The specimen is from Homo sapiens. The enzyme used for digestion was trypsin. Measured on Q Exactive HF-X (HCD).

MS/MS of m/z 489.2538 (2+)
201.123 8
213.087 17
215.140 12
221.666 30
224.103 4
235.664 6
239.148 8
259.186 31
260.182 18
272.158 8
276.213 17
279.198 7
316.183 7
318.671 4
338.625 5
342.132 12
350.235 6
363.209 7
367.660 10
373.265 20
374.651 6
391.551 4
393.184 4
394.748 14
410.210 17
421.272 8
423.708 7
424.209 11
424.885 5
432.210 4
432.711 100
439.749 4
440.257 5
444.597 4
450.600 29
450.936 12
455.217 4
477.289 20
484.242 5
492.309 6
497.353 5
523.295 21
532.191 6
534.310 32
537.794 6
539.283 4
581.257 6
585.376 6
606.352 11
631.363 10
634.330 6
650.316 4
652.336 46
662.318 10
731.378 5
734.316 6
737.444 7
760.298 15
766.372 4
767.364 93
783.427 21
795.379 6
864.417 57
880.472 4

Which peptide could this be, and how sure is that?
IPDEINDR[Label:13C(6)]
Assignment confidence: 0.99

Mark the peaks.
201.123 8 ?
213.087 17 ?
215.140 12 ?
221.666 30 ?
224.103 4 ?
235.664 6 ?
239.148 8 ?
259.186 31 ?
260.182 18 ?
272.158 8 ?
276.213 17 ?
279.198 7 ?
316.183 7 ?
318.671 4 ?
338.625 5 ?
342.132 12 internal-PDE
350.235 6 ?
363.209 7 ?
367.660 10 ?
373.265 20 ?
374.651 6 ?
391.551 4 ?
393.184 4 y3-NH3
394.748 14 ?
410.210 17 y3
421.272 8 ?
423.708 7 y7-H2O++
424.209 11 ?
424.885 5 ?
432.210 4 ?
432.711 100 y7++
439.749 4 ?
440.257 5 ?
444.597 4 ?
450.600 29 ?
450.936 12 ?
455.217 4 b4
477.289 20 ?
484.242 5 ?
492.309 6 ?
497.353 5 ?
523.295 21 y4
532.191 6 ?
534.310 32 ?
537.794 6 ?
539.283 4 ?
581.257 6 ?
585.376 6 ?
606.352 11 ?
631.363 10 ?
634.330 6 y5-H2O
650.316 4 ?
652.336 46 y5
662.318 10 ?
731.378 5 ?
734.316 6 ?
737.444 7 ?
760.298 15 ?
766.372 4 ?
767.364 93 y6
783.427 21 ?
795.379 6 ?
864.417 57 y7
880.472 4 ?

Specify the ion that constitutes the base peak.
The peak at m/z 432.711 is y7++: the last 7 residues (PDEINDR), charge 2+.

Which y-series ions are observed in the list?
y3, y4, y5, y6 and y7.